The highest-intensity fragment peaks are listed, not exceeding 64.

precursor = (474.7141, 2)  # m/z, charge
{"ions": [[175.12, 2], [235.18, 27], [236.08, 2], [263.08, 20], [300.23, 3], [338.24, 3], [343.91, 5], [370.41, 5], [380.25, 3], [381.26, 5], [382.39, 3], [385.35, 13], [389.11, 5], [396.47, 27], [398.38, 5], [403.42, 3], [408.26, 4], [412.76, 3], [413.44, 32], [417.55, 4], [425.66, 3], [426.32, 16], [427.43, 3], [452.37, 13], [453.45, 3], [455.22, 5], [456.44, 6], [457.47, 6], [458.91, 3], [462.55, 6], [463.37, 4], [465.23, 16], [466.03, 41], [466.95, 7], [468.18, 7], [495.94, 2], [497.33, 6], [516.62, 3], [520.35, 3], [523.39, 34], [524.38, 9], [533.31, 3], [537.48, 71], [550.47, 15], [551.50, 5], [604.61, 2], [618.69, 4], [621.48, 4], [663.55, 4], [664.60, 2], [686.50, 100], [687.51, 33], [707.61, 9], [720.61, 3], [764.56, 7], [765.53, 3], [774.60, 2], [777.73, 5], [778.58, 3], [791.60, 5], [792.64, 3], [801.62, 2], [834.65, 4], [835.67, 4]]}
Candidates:
* DFYANYR 0.99
Mods: none
Calculated mass: 947.4137 Da
Error: -0.1 ppm
Share of listed intensity explained: 48%
Backbone bonds with an ion: 4 of 6
Precursor neutral mass: 947.414 Da
Residues whose order the peaks leave open: D1-F2, Y6-R7
Annotation:
* 338.24 = y2
* 452.37 = y3
* 523.39 = y4
* 686.50 = y5
* 263.08 = b2
* 426.32 = b3
* 497.33 = b4
* 408.26 = b3-18
* 235.18 = a2
* 398.38 = a3
* 466.03 = precursor-18^2
* 427.43 = b3 13C
* 453.45 = y3 13C
* 524.38 = y4 13C
* 687.51 = y5 13C

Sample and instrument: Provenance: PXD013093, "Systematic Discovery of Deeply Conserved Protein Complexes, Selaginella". Source organism: Selaginella moellendorffii. Sample conditions: run type: fraction series; material: green tissue; extract: native protein extract, size exclusion chromatography; fraction: SEC fraction 23. The digesting enzyme was trypsin. MS instrument: Orbitrap Fusion Lumos. Low-resolution MS/MS; allow 0.5 m/z on fragment masses.